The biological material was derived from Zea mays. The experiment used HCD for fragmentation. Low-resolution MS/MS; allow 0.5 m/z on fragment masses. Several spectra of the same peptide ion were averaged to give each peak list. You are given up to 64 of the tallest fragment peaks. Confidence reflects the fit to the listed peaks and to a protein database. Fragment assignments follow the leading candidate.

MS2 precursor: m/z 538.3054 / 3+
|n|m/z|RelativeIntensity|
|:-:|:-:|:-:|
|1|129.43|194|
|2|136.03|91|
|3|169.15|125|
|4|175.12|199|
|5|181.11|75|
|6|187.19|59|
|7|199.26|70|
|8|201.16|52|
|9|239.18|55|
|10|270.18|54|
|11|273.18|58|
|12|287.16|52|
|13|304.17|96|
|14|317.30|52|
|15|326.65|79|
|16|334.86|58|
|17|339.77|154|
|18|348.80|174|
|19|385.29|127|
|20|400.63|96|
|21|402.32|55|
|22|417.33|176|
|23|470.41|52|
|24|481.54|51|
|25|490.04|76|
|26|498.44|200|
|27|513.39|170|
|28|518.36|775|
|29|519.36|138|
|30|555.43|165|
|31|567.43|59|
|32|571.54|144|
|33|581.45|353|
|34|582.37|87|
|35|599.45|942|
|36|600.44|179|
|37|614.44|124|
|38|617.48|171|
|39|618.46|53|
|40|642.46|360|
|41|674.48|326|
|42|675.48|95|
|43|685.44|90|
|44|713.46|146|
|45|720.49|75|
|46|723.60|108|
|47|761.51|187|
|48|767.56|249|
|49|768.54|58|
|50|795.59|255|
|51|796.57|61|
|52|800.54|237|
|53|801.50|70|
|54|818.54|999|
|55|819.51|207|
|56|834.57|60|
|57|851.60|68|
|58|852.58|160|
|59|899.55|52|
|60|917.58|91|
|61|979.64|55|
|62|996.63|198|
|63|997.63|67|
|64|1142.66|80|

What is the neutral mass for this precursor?
(m/z − 1.00728) × 3 = 1611.894 Da.

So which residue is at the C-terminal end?
Arginine, written R.

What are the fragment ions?
175.12 y1
239.18 b2-NH3
287.16 y2-NH3
304.17 y2
348.80 b6(2+)
417.33 y3
490.04 b10-H2O(2+)
498.44 b4
518.36 y4
519.36 y4+i
581.45 b5-H2O
599.45 b5
617.48 y5
618.46 y5+i
674.48 y6
675.48 y6+i
761.51 y7
795.59 b7
796.57 b7+i
800.54 y8-H2O
818.54 y8
819.51 y8+i
834.57 b8-H2O
852.58 b8
899.55 y9-H2O
917.58 y9
979.64 b10-NH3
996.63 b10

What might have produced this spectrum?
#1 VRLETPVGSGVTIER, probability 99%

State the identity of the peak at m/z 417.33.
That's y3 at m/z 417.33, in other words the last 3 residues (IER), charge 1+.

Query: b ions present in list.
b4, b5, b6, b7, b8 and b10.